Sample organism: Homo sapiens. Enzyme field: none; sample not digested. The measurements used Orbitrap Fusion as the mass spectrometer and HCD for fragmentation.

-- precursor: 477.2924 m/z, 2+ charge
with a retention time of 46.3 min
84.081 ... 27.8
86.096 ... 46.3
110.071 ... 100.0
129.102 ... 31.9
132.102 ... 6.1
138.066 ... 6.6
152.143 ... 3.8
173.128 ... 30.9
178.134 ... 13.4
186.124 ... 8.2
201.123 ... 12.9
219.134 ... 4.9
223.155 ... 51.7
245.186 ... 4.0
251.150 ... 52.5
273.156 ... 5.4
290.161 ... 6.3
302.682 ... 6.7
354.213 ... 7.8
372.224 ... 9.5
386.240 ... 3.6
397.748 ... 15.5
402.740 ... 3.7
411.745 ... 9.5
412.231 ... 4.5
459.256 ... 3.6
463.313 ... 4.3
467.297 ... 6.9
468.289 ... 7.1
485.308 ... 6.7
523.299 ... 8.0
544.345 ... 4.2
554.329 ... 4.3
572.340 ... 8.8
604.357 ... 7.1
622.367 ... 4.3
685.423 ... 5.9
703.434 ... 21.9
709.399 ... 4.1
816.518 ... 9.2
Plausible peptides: {"HLSGKVSLL": "secure, 99%"}
Modified residues: none; Monoisotopic mass: 952.5706 Da; Matched intensity: 77%; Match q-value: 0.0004; Species: Homo sapiens; Measured neutral mass: 952.570 Da; Order not fixed by the main ion series: S3-K5
Labelled peaks:
84.081 ... 27.8 [imm. K-NH3]
86.096 ... 46.3 [imm. L/I]
110.071 ... 100.0 [imm. H]
129.102 ... 31.9 [n/a]
132.102 ... 6.1 [y1]
138.066 ... 6.6 [n/a]
152.143 ... 3.8 [n/a]
173.128 ... 30.9 [internal LS-CO]
178.134 ... 13.4 [n/a]
186.124 ... 8.2 [internal GK]
201.123 ... 12.9 [internal LS]
219.134 ... 4.9 [n/a]
223.155 ... 51.7 [a2]
245.186 ... 4.0 [y2]
251.150 ... 52.5 [b2]
273.156 ... 5.4 [internal SGK]
290.161 ... 6.3 [n/a]
302.682 ... 6.7 [b6-H2O^2+]
354.213 ... 7.8 [n/a]
372.224 ... 9.5 [internal SGKV]
386.240 ... 3.6 [internal LSGK]
397.748 ... 15.5 [n/a]
402.740 ... 3.7 [b8-H2O^2+]
411.745 ... 9.5 [b8^2+]
412.231 ... 4.5 [n/a]
459.256 ... 3.6 [n/a]
463.313 ... 4.3 [n/a]
467.297 ... 6.9 [n/a]
468.289 ... 7.1 [parent-H2O^2+]
485.308 ... 6.7 [n/a]
523.299 ... 8.0 [b5]
544.345 ... 4.2 [n/a]
554.329 ... 4.3 [n/a]
572.340 ... 8.8 [n/a]
604.357 ... 7.1 [b6-H2O]
622.367 ... 4.3 [b6]
685.423 ... 5.9 [y7-H2O]
703.434 ... 21.9 [y7]
709.399 ... 4.1 [b7]
816.518 ... 9.2 [y8]